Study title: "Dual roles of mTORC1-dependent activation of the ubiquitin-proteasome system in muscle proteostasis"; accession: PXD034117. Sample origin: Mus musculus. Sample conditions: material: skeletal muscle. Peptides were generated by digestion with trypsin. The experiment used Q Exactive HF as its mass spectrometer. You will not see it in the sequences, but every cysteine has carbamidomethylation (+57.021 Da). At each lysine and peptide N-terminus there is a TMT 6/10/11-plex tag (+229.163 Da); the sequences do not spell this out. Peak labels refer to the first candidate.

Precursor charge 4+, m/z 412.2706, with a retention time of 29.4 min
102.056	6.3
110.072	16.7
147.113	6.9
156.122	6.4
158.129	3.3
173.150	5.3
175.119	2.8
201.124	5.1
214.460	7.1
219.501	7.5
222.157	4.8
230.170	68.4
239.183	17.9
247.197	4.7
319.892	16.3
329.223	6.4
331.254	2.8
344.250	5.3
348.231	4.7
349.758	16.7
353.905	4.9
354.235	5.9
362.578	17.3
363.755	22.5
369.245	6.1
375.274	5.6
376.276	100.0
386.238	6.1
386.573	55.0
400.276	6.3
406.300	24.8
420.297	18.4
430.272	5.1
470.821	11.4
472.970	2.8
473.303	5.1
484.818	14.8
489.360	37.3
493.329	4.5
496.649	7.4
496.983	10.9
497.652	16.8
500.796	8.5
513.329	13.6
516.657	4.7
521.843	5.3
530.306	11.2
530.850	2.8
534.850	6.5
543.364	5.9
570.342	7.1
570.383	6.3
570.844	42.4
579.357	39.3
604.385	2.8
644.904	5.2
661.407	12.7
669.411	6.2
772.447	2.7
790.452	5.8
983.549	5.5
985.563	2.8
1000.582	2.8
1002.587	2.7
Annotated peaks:
ion	m/z
y(1) +K	376.276
y(2) +L	489.360
y(3) +D	604.385
y(4) +G	661.407
y(5) +E	790.452
b(4)++	493.329
b(4)+++	329.223
b(5)++ +G	521.843
b(5)+++	348.231
b(6)++ +D	579.357
b(6)+++	386.573
y(5)-H2O	772.447
b(2)-NH3++	363.755
b(3)-NH3++	420.297
b(4)-NH3++	484.818
b(5)-NH3++	513.329
b(6)-NH3++	570.844
imm(E)	102.056
cleaved tag	230.170
Top candidate: RKLEGDLK
P(correct): 98%
Modifications: only the fixed ones
Error: +2.3 ppm
Bonds covered: 5 of 7
Precursor neutral mass: 1645.053 Da